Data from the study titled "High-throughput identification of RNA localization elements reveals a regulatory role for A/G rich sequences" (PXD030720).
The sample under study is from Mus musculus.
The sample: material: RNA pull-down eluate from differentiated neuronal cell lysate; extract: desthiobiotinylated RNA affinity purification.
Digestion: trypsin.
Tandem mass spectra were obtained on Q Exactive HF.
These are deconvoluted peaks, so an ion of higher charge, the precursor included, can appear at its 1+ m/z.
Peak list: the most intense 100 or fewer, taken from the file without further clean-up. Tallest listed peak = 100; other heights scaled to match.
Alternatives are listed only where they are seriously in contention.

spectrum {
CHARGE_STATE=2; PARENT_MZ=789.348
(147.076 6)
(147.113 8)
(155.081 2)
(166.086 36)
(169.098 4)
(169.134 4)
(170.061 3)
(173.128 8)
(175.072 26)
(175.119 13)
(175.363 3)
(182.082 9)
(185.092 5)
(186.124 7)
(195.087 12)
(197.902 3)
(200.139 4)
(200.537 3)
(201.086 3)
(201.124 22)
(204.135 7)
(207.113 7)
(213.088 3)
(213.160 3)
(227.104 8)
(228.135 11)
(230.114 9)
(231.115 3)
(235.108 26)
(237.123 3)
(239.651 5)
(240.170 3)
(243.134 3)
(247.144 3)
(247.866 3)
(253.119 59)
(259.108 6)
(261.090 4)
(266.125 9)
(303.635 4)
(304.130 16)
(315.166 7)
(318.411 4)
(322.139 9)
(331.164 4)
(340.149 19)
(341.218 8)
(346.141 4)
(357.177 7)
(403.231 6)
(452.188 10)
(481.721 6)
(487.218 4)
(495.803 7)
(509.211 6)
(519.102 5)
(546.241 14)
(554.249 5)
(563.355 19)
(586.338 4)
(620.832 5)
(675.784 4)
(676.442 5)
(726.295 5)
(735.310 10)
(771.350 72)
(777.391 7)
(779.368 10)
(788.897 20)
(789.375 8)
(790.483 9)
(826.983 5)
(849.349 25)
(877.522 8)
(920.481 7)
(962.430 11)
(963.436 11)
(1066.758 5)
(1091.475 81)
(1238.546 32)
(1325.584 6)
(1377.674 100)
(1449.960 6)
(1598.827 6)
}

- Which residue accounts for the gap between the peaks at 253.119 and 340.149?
  Between the peaks lies a gap of 87.030, matching serine (S), for which the residue mass is 87.032.

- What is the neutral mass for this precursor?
  1576.681 Da [(m/z − 1.00728) × 2].

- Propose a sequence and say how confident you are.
  GHAADGPENLEFSSF (99%)

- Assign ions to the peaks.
  147.076 (int(SS-CO)); 155.081 (int(GP)); 166.086 (y1); 175.072 (int(SS)); 195.087 (b2); 200.139 (int(NL-CO)); 227.104 (int(PE)); 228.135 (int(NL)); 235.108 (y2-H2O); 243.134 (int(LE)); 253.119 (y2); 266.125 (b3); 303.635 (b7 2+); 322.139 (y3-H2O); 340.149 (y3); 357.177 (int(ENL)); 452.188 (b5); 481.721 (b10 2+); 487.218 (y4); 509.211 (b6); 546.241 (b11 2+); 735.310 (b8); 849.349 (b9); 962.430 (b10); 963.436 (b10 13C); 1091.475 (b11); 1238.546 (b12); 1325.584 (b13)

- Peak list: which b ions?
  b2, b3, b5, b6, b7, b8, b9, b10, b11, b12 and b13.